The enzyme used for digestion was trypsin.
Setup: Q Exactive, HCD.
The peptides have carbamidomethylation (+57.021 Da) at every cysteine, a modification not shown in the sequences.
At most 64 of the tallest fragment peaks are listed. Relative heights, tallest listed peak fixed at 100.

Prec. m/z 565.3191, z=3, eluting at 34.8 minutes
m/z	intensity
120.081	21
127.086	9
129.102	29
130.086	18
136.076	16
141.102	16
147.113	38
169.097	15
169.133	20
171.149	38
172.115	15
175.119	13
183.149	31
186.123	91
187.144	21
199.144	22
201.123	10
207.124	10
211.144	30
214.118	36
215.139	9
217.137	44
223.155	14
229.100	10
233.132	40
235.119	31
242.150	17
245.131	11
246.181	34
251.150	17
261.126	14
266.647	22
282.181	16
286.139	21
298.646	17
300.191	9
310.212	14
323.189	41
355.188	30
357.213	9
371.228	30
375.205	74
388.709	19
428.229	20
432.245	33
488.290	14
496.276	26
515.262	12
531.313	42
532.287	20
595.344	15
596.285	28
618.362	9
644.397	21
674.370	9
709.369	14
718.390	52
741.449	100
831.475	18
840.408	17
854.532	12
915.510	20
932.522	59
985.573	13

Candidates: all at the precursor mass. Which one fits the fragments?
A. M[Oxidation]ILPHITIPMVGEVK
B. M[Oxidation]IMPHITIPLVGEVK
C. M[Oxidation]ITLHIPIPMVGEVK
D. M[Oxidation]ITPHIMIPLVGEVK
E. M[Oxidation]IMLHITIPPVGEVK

M[Oxidation]ITPHIMIPLVGEVK, candidate D.

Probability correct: 99%
Peak identities: y1-H2O at 129.102; y1-NH3 at 130.086; y1 at 147.113; a2 at 233.132; y2 at 246.181; b2 at 261.126; int(VGE) at 286.139; b5^2+ at 298.646; int(PLV) at 310.212; b6^2+ at 355.188; y3-H2O at 357.213; y7^2+ at 371.228; y4 at 432.245; int(PLVGE) at 496.276; y5 at 531.313; b5-CH4SO at 532.287; int(PLVGEV) at 595.344; b5 at 596.285; y11^2+ at 618.362; y6 at 644.397; b6 at 709.369; y7 at 741.449; b7 at 840.408; y8 at 854.532; y9 at 985.573
Likely interfering peptide: NVIQWLPMK/2 at m/z 564.82, with b2 at 214.118; y3 at 375.205; y4 at 488.290; y5 at 674.370; y7 at 915.510